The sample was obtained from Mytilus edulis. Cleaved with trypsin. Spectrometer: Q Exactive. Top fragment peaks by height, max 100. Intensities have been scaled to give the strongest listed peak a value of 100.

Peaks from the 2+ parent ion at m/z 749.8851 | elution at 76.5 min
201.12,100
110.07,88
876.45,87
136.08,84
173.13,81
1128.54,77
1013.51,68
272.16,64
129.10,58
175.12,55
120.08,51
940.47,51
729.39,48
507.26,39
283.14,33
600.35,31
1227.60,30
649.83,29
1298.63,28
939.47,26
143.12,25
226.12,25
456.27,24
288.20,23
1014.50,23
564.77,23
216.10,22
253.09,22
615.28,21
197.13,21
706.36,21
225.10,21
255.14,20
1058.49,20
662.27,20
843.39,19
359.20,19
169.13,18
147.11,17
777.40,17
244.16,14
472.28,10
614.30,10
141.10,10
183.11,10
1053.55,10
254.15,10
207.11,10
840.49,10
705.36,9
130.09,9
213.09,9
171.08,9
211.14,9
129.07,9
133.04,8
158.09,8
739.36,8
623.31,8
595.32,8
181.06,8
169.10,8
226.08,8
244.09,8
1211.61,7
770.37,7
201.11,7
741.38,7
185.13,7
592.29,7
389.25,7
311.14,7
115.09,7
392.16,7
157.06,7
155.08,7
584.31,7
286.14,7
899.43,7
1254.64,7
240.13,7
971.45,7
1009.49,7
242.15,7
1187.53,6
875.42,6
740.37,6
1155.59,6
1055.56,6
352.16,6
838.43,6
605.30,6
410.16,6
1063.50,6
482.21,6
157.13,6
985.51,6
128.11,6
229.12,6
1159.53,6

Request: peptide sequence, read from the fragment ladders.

The precursor m/z of 749.8851 at charge 2+ translates to a neutral mass of 1497.756 Da.

We read the y series from the C-terminus, starting from water plus a proton (19.018):
y1 175.12: +156.10 = R
y3 359.20: +184.08 = perhaps P + S (order unknown)
y4 472.28: +113.08 = L/I
y5 600.35: +128.07 = Q
y6 729.39: +129.04 = E
y7 876.45: +147.06 = F
y8 1013.51: +137.06 = H
y9 1128.54: +115.03 = D
y11 1298.63: +170.09 = perhaps A + V, or G + L/I (order unknown)
Last y ion to whole peptide (MH+): 200.13 = perhaps L/I + S, or T + V (order unknown)

In the b series, reading runs from the N-terminus and begins at a proton (1.007):
b2 201.12: +200.11 = perhaps L/I + S, or T + V (order unknown)
b3 272.16: +71.04 = A
b? 623.31: +351.15 = a gap (residues unknown)
b? 770.37: +147.06 = F
b? 899.43: +129.06 = E
b? 1227.60: +328.17 = a gap (residues unknown)
From the final b ion to the full peptide (MH+, water subtracted): 253.15 = perhaps P + R (order unknown)

b 272.16 plus y 1128.54 differs from the neutral mass plus two protons by 99.07 = V
b 1227.60 plus y 359.20 differs from the neutral mass plus two protons by 87.03 = S
b 1227.60 plus y 175.12 differs from the neutral mass plus two protons by 97.05 = P

Result: <200.11>AVDHFEQLSPR, incomplete where a mass is shown. I and L are not distinguished.

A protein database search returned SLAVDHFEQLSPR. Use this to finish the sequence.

200.11: SL, 200.116 by calculation
Peptide mass: 1497.758 Da (calculated).

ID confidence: 0.99
Fragment assignments:
175.12,y1
359.20,y3
472.28,y4
600.35,y5
729.39,y6
876.45,y7
1013.51,y8
507.26,y8²⁺
1128.54,y9
564.77,y9²⁺
1298.63,y11
649.83,y11²⁺
706.36,y12²⁺
201.12,b2
272.16,b3
623.31,b6
770.37,b7
899.43,b8
1227.60,b11
614.30,b11²⁺
158.09,y1-NH3
255.14,y2-NH3
183.11,b2-H2O
254.15,b3-H2O
605.30,b6-H2O
1009.49,b9-H2O
173.13,a2
244.16,a3
595.32,a6
741.38,p-NH3²⁺
157.13,internal LA-CO
185.13,internal LA
225.10,internal DH-CO
242.15,internal QL
253.09,internal DH
286.14,internal AVD
352.16,internal VDH
110.07,imm H
120.08,imm F
Likely co-fragmented peptide: FYESQIDYYNR, charge 2, m/z 749.33; its peaks: b2 311.14, y4 615.28, y6 843.39, y7 971.45, y8 1058.49, y9 1187.53